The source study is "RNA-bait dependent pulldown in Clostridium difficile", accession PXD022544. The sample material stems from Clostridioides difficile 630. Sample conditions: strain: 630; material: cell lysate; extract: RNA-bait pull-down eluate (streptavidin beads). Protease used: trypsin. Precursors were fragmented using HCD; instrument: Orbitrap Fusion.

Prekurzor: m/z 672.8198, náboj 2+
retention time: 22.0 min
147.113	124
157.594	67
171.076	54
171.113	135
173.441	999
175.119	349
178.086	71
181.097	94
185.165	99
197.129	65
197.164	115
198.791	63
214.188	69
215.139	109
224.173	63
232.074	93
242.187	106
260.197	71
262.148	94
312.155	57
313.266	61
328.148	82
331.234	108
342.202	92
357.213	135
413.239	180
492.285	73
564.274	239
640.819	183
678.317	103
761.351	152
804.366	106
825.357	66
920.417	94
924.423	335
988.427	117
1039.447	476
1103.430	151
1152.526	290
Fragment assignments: 175.119 = y1 +R | 564.274 = y4 +PYE | 678.317 = y5 +N | 825.357 = y6 +M(ox) | 988.427 = y7 +Y | 1103.430 = y8 +D | 242.187 = b2 +KL | 357.213 = b3 +D | 924.423 = y7-CH4SO | 1039.447 = y8-CH4SO | 224.173 = b2-H2O | 1152.526 = b9-H2O | 214.188 = a2 | 640.819 = parent-CH4SO^2
Putative IDs:
  KLDYM(ox)NPYER | 0.99
Calculated monoisotopic mass: 1343.6180 Da
Species: Clostridioides difficile